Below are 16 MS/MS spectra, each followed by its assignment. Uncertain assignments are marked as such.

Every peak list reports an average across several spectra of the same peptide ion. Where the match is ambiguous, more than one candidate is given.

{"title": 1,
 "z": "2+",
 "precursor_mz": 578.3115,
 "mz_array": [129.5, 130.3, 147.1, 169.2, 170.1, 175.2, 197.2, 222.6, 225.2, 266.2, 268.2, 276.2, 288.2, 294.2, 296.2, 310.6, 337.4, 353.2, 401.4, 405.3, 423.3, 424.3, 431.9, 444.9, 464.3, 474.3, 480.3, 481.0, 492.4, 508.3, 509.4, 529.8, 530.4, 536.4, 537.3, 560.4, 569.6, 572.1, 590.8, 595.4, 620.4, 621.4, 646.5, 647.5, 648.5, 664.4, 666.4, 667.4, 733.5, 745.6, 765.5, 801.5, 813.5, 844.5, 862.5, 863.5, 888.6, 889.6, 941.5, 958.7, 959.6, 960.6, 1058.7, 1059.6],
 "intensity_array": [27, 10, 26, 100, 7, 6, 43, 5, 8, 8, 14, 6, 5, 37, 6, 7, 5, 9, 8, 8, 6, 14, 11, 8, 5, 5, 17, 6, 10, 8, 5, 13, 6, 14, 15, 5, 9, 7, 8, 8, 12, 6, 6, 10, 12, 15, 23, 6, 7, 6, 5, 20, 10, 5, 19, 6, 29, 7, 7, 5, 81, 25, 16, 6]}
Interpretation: PVASHQLEFK - 0.99
Peaks accounted for: y1+ (147.1); y2+ (294.2); y3+ (423.3); y4+ (536.4); y5+ (664.4); y6+ (801.5); y6++ (401.4); y7+ (888.6); y7++ (444.9); y8+ (959.6); y8++ (480.3); y9+ (1058.7); y9++ (529.8); b2+ (197.2); b3+ (268.2); b5+ (492.4); b6+ (620.4); b7+ (733.5); b8+ (862.5); b8++ (431.9); y2-H2O+ (276.2); y3-H2O+ (405.3); y5-H2O+ (646.5); y8-H2O+ (941.5); b4-H2O+ (337.4); b5-H2O+ (474.3); b8-H2O+ (844.5); a2+ (169.2); a5+ (464.3); precursor-H2O++ (569.6); b6+ isotope (621.4); b8+ isotope (863.5); y7+ isotope (889.6); y8+ isotope (960.6); y9+ isotope (1059.6)

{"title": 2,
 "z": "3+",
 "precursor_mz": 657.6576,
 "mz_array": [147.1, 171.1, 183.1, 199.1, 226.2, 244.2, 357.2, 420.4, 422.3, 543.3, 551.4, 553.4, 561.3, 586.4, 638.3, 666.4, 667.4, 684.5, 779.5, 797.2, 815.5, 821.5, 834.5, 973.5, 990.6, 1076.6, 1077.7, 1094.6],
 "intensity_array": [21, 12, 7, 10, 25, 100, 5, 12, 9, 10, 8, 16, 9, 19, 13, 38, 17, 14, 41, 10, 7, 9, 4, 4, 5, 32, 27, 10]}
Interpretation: LSSSPHGIPTGSS[Phospho]PVGSVPK - 0.75; or LSSSPHGIPTGS[Phospho]SPVGSVPK - 0.10
Peaks accounted for, taking the likeliest candidate: y1+ (147.1); y2+ (244.2); y6+ (586.4); b7+ (666.4); b8+ (779.5); b12++ (561.3); y2-H2O+ (226.2); y9-H3PO4++ (420.4); y12-H3PO4+ (1094.6); b2-H2O+ (183.1); b4-H2O+ (357.2); b14-H2O++ (684.5); b18-H3PO4++ (815.5); a7+ (638.3); b7+ isotope (667.4)

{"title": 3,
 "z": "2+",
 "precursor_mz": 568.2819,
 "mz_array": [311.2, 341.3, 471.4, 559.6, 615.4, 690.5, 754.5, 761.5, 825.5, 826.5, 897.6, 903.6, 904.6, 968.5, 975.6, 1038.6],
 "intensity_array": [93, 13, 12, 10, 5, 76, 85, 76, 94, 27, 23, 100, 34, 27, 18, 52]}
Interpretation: PAAAAGFQQM[Oxidation]K - 0.90
Peaks accounted for: y6+ (754.5); y7+ (825.5); y10+ (1038.6); b4+ (311.2); precursor-H2O++ (559.6); y7+ isotope (826.5)

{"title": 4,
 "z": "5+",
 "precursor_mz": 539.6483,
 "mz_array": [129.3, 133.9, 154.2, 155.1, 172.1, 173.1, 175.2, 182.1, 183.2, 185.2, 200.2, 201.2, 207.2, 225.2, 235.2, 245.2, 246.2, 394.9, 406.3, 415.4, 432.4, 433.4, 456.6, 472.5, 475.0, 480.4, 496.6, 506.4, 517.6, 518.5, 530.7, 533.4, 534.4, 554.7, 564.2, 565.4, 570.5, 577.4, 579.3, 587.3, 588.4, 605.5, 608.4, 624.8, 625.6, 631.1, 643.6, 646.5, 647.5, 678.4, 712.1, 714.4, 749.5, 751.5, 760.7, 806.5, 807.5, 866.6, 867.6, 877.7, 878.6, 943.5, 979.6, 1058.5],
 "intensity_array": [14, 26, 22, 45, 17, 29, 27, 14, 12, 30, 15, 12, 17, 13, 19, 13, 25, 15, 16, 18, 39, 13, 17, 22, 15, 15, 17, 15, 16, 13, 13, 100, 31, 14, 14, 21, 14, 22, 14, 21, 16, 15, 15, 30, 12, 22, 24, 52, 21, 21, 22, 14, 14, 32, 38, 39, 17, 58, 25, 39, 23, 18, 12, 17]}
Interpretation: QAPM[Oxidation]C[Carbamidomethyl]TVHSFPHNIDHC[Carbamidomethyl]LTWAR - 0.99
Peaks accounted for: y1+ (175.2); y2+ (246.2); y3+ (432.4); y4+ (533.4); y5+ (646.5); y6+ (806.5); y7+ (943.5); y7++ (472.5); y8+ (1058.5); y10++ (643.6); y11++ (712.1); y12++ (760.7); y14++ (877.7); b2+ (200.2); b2-H2O+ (182.1); b5-NH3+ (587.3); a2+ (172.1); y3+ isotope (433.4); y4+ isotope (534.4); y5+ isotope (647.5); y6+ isotope (807.5)

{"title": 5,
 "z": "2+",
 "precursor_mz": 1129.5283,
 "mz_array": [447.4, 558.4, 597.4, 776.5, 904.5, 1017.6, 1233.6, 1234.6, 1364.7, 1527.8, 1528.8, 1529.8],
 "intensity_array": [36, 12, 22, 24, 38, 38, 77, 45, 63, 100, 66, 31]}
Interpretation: LTSENSVYMSELEEAQSNVK - 0.90
Peaks accounted for: y4+ (447.4); y8+ (904.5); y9+ (1017.6); y11+ (1233.6); y12+ (1364.7); y13+ (1527.8); y5-NH3+ (558.4); y11+ isotope (1234.6); y13+ isotope (1528.8)

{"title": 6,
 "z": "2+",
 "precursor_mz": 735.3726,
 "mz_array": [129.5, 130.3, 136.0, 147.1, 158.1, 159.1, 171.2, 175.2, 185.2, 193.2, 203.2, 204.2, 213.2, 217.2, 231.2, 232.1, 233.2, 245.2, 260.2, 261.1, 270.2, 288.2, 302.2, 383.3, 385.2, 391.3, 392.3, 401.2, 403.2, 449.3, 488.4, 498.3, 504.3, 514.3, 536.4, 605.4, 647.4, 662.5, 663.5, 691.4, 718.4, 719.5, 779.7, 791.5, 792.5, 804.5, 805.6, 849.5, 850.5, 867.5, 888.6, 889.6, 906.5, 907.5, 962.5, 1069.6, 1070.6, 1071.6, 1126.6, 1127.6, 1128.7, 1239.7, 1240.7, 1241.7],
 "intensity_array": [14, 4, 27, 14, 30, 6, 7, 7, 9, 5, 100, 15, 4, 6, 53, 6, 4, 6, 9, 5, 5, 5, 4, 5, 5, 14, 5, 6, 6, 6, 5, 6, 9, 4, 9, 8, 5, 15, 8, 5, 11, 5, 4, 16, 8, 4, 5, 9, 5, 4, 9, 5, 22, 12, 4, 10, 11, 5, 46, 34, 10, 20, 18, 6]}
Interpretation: MVIGYDEGTIMIK - 0.99
Peaks accounted for: y1+ (147.1); y2+ (260.2); y3+ (391.3); y4+ (504.3); y5+ (605.4); y6+ (662.5); y7+ (791.5); y8+ (906.5); y9+ (1069.6); y10+ (1126.6); y11+ (1239.7); b2+ (231.2); b4+ (401.2); y8-H2O+ (888.6); b2-H2O+ (213.2); b4-H2O+ (383.3); a2+ (203.2); a5+ (536.4); imm Y (136.0); y3+ isotope (392.3); y6+ isotope (663.5); y7+ isotope (792.5); y8+ isotope (907.5); y10+ isotope (1127.6); y11+ isotope (1240.7)

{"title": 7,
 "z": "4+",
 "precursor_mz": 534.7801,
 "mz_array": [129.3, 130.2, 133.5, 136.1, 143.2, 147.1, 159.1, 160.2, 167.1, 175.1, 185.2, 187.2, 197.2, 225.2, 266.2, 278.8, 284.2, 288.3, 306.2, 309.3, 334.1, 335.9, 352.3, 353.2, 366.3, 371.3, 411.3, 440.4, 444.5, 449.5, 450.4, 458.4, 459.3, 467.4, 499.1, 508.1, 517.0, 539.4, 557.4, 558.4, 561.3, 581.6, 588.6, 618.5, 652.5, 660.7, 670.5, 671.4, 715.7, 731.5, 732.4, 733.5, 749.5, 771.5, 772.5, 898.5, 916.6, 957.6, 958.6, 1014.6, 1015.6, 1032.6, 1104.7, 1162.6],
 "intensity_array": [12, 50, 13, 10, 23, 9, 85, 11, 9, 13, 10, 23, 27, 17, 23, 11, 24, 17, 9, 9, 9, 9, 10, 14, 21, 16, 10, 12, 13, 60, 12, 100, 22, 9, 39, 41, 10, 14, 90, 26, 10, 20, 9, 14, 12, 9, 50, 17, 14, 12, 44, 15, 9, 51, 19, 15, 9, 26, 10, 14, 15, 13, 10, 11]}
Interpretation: QLQAHGNPSVFWTIVSSHK - 0.99
Peaks accounted for: y1+ (147.1); y2+ (284.2); y3+ (371.3); y4+ (458.4); y5+ (557.4); y6+ (670.5); y6++ (335.9); y7+ (771.5); y8+ (957.6); y9+ (1104.7); b7+ (749.5); b9++ (467.4); b10+ (1032.6); b10++ (517.0); y1-NH3+ (130.2); y2-H2O+ (266.2); y5-H2O+ (539.4); b2-NH3+ (225.2); b3-H2O+ (352.3); b5-NH3+ (561.3); b7-H2O+ (731.5); b7-NH3+ (732.4); b10-H2O+ (1014.6); b10-H2O++ (508.1); b11-H2O++ (581.6); b3-NH3+ or y3-H2O+ (353.2); imm W (159.1); y4+ isotope (459.3); y5+ isotope (558.4); y6+ isotope (671.4); b7-NH3+ isotope (733.5); y7+ isotope (772.5); y8+ isotope (958.6)

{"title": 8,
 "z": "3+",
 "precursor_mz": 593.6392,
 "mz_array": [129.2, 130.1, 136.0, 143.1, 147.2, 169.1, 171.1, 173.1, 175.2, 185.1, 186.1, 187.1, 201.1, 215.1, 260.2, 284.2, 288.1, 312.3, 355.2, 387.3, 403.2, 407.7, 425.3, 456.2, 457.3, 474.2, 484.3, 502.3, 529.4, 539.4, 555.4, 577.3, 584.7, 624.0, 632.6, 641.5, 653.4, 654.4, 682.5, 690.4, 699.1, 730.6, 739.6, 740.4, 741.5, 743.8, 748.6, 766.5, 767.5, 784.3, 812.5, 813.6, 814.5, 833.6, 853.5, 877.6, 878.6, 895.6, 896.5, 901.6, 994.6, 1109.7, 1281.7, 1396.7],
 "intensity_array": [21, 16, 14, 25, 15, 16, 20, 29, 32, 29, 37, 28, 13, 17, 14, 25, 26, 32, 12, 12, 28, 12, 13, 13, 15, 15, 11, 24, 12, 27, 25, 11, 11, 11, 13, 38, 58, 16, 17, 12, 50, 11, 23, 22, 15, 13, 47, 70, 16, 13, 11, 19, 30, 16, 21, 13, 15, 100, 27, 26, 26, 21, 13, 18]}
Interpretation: LGIVDGDDVELNNLHR - 0.99
Peaks accounted for: y1+ (175.2); y2+ (312.3); y3+ (425.3); y4+ (539.4); y5+ (653.4); y6+ (766.5); y7+ (895.6); y8+ (994.6); y9+ (1109.7); y11+ (1281.7); y11++ (641.5); y12+ (1396.7); y12++ (699.1); y13++ (748.6); y15++ (833.6); b2+ (171.1); b3+ (284.2); y7-H2O+ (877.6); y11-H2O++ (632.6); y13-H2O++ (739.6); b6+ or y9++ (555.4); y5+ isotope (654.4); y7+ isotope (896.5)

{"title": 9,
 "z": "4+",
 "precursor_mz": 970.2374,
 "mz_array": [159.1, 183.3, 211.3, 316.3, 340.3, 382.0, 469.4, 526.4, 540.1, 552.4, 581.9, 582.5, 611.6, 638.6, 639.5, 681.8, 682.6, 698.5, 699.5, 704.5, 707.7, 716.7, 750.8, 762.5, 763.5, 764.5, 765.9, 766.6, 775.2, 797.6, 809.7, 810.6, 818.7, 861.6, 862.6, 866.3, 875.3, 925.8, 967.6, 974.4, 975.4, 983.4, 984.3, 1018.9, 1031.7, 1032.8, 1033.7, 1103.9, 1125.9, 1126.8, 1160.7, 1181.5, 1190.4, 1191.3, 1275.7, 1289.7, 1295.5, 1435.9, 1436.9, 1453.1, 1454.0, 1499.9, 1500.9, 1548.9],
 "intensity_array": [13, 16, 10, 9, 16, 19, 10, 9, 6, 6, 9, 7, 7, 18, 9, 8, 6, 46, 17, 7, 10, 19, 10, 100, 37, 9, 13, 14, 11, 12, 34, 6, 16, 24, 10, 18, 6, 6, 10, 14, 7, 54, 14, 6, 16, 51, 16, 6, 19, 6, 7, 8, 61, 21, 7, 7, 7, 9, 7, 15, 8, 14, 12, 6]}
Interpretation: RAPELHQDTNISSVSITDVWEPIEEGLVPLEM[Oxidation]TR - 0.99
Peaks accounted for: y4+ (552.4); y6+ (762.5); y6++ (382.0); y7+ (861.6); y9+ (1031.7); y10+ (1160.7); y11+ (1289.7); y13+ (1499.9); b6+ (704.5); b10++ (581.9); b11+ (1275.7); b11++ (638.6); b12++ (681.8); b14+ (1548.9); b14++ (775.2); b15++ (818.7); b16++ (875.3); b17++ (925.8); b18++ (983.4); b19++ (1032.8); b20++ (1125.9); b21++ (1190.4); b23++ (1295.5); b26++ (1453.1); b2-NH3+ (211.3); b15-H2O++ (809.7); y13++ or b20+++ (750.8); imm W (159.1); y6+ isotope (763.5); y7+ isotope (862.6); y13+ isotope (1500.9)

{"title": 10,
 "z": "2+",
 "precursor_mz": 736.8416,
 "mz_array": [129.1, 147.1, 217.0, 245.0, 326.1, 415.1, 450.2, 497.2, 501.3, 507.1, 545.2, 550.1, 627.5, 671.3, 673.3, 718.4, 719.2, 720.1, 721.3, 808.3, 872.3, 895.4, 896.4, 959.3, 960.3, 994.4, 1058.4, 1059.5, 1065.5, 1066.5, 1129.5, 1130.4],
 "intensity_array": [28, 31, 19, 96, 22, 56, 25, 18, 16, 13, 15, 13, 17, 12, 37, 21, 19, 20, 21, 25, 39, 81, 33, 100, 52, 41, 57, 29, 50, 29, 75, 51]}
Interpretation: M[Oxidation]PVAVSSGYSSM[Oxidation]PK - 0.90
Peaks accounted for: y1+ (147.1); y8+ (872.3); y9+ (959.3); y10+ (1058.4); y11+ (1129.5); b2+ (245.0); b4+ (415.1); y1-H2O+ (129.1); b3-H2O+ (326.1); b5-NH3+ (497.2); a2+ (217.0); y9+ isotope (960.3); y10+ isotope (1059.5); y11+ isotope (1130.4)

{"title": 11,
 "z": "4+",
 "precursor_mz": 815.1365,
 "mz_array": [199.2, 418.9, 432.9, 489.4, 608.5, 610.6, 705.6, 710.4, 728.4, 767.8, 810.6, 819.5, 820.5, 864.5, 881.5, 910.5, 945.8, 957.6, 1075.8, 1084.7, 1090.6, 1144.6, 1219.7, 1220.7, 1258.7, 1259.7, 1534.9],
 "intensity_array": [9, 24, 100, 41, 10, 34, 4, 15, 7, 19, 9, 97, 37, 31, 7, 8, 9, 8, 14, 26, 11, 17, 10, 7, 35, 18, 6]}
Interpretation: PAENMIAHIIEMEEDYINTSHPNFIGGSK - 0.90
Peaks accounted for: y6+ (608.5); y8+ (819.5); y11+ (1144.6); y12+ (1258.7); y14+ (1534.9); y14++ (767.8); y19++ (1084.7); b8+ (864.5); b8++ (432.9); b9++ (489.4); b10+ (1090.6); b11+ (1219.7); b11++ (610.6); y7-NH3+ (705.6); y19-H2O++ (1075.8); b7-NH3+ (710.4); y17-H2O++ or y17-NH3++ (945.8); y8+ isotope (820.5); b11+ isotope (1220.7); y12+ isotope (1259.7)

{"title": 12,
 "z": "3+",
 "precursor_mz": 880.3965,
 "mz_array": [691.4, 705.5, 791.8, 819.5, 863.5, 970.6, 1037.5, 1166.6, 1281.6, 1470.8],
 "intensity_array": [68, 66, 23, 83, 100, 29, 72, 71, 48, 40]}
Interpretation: RAGSIGQM[Oxidation]SEHSTDEAFQSSNLDR - 0.60
Peaks accounted for: y6+ (691.4); y7+ (819.5); y9+ (1037.5); y10+ (1166.6); y11+ (1281.6)

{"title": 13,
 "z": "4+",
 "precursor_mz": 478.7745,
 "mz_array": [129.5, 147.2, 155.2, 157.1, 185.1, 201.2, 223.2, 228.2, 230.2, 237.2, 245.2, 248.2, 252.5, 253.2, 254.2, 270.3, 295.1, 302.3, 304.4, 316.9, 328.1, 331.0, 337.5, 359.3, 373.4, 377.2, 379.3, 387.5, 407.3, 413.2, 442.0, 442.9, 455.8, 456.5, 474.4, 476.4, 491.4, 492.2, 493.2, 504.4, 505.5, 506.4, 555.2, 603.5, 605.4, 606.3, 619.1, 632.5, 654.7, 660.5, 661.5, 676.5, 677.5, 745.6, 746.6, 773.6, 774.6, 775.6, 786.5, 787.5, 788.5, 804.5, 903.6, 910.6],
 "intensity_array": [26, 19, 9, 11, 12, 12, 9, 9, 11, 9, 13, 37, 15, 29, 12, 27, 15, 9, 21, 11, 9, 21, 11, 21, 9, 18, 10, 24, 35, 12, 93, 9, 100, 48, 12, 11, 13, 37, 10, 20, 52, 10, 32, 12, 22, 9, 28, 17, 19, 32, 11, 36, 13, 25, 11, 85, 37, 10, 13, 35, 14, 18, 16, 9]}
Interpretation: LRHPGVLHVVQALDETK - 0.99
Peaks accounted for: y1+ (147.2); y2+ (248.2); y3+ (377.2); y4+ (492.2); y5+ (605.4); y6+ (676.5); y7+ (804.5); y8+ (903.6); b2+ (270.3); b3+ (407.3); b4+ (504.4); b6+ (660.5); b6++ (331.0); b7+ (773.6); b7++ (387.5); b8+ (910.6); b8++ (455.8); b9++ (505.5); b10++ (555.2); b11++ (619.1); b12++ (654.7); y2-H2O+ (230.2); y3-H2O+ (359.3); y7-H2O+ (786.5); y7-NH3+ (787.5); a3+ (379.3); a4+ (476.4); a6+ (632.5); a7+ (745.6); y4+ isotope (493.2); y5+ isotope (606.3); b6+ isotope (661.5); y6+ isotope (677.5); b7+ isotope (774.6); y7-NH3+ isotope (788.5)

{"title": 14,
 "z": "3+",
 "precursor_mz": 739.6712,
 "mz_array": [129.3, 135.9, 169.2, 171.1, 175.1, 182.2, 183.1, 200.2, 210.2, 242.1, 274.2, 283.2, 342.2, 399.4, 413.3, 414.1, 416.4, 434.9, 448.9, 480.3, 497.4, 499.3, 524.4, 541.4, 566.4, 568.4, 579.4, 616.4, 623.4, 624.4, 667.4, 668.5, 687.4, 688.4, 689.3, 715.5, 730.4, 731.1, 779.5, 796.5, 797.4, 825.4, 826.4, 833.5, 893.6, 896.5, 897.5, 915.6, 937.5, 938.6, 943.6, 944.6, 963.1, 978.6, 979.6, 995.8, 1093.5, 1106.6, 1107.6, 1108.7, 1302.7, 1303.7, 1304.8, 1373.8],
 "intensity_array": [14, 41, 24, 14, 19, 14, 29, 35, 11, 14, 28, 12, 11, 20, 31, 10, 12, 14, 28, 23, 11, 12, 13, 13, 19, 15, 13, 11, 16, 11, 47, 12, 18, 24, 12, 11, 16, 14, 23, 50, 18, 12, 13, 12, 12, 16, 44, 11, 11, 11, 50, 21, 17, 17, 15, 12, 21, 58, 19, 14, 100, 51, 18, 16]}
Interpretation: Q[Deamidated]VMEAM[Oxidation]HAPVYFETYEVR - 0.90; or Q[Deamidated]VM[Oxidation]EAMHAPVYFETYEVR - 0.10
Peaks accounted for, taking the likeliest candidate: y1+ (175.1); y2+ (274.2); y4+ (566.4); y5+ (667.4); y6+ (796.5); y7+ (943.6); y8+ (1106.6); y10+ (1302.7); y11+ (1373.8); y11++ (687.4); b8+ (915.6); b3-H2O+ (342.2); b8-H2O+ (897.5); b10-H2O+ (1093.5); b14++ or b7-H2O+ (826.4); y5+ isotope (668.5); y6+ isotope (797.4); y7+ isotope (944.6); y8+ isotope (1107.6); y10+ isotope (1303.7)

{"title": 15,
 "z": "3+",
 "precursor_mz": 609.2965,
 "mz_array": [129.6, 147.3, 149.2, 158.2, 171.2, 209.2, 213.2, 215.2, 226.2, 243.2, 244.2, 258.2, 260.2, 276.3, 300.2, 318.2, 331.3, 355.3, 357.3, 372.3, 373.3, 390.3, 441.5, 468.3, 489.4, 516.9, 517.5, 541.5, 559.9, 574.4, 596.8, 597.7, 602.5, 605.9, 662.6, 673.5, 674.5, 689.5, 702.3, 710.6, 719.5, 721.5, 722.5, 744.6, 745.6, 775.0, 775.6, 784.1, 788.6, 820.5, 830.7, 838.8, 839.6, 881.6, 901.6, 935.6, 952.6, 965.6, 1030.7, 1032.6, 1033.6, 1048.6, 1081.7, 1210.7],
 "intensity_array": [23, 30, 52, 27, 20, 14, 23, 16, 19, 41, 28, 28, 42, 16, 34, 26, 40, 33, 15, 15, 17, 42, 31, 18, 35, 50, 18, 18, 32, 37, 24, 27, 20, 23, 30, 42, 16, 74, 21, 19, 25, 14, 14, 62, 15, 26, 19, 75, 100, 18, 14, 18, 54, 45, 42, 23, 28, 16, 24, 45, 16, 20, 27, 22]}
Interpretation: MQENLEEAHAAIVNEK - 0.99
Peaks accounted for: y1+ (147.3); y2+ (276.3); y3+ (390.3); y4+ (489.4); y5+ (602.5); y6+ (673.5); y7+ (744.6); y8+ (881.6); y8++ (441.5); y9+ (952.6); y10+ (1081.7); y10++ (541.5); y11+ (1210.7); y11++ (605.9); y12++ (662.6); y14++ (784.1); b2+ (260.2); y2-H2O+ (258.2); y9-NH3+ (935.6); y14-H2O++ (775.0); b3-NH3+ or y3-H2O+ (372.3); y3-NH3+ or b6++ (373.3); y6+ isotope (674.5); y7+ isotope (745.6)

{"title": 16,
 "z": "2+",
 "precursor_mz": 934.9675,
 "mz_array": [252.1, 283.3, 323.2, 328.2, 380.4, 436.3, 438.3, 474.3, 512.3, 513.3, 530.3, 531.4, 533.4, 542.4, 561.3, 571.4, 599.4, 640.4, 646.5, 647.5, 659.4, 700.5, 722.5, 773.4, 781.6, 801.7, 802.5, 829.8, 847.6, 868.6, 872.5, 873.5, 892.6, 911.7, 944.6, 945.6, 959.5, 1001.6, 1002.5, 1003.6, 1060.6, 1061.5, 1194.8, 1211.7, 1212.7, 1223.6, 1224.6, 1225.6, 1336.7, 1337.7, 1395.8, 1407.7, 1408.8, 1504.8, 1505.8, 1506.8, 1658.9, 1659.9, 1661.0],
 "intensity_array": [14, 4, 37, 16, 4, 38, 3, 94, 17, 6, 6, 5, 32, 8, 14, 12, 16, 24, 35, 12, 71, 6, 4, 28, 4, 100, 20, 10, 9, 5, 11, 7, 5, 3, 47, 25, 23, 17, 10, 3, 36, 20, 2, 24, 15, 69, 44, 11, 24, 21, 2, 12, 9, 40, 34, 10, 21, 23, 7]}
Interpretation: PIGPPAIYTSVDPSPDDK - 0.99
Peaks accounted for: y4+ (474.3); y5+ (561.3); y7+ (773.4); y8+ (872.5); y9+ (959.5); y10+ (1060.6); y11+ (1223.6); y12+ (1336.7); y13+ (1407.7); y14+ (1504.8); y15++ (801.7); y16+ (1658.9); b6+ (533.4); b7+ (646.5); b12+ (1211.7); b14+ (1395.8); y6-H2O+ (640.4); b9-H2O+ (892.6); b12-NH3+ (1194.8); a8+ (781.6); b7+ isotope (647.5); y8+ isotope (873.5); y10+ isotope (1061.5); b12+ isotope (1212.7); y11+ isotope (1224.6); y12+ isotope (1337.7); y13+ isotope (1408.8); y14+ isotope (1505.8); y16+ isotope (1659.9)

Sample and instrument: Organism of origin: Zea mays. The experiment used HCD for fragmentation. MS2 resolution: low (0.5 m/z tolerance).